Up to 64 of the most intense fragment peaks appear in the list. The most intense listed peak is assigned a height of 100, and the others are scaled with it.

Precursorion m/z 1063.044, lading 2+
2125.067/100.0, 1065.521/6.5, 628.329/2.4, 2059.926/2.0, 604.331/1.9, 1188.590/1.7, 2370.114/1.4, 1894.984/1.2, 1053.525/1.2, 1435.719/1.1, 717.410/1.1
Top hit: TEGINISEEALNHLGEIGTK
Chance of being right: 60%
Also possible: something unlisted (confidence 40%)
Observed mass: 2124.073 Da
Fragment annotation:
ion	m/z
y6	604.331
b6	628.329
y7	717.410
y18	1894.984
precursor	2125.067

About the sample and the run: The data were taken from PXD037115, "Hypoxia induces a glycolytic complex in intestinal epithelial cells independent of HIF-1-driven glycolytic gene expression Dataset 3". The analysed material came from Homo sapiens. Recorded for this sample: strain: Caco-2; material: cells. The enzyme used for digestion was trypsin. Instrument = Q Exactive. The software merged each recognised isotope cluster into one peak at charge 1.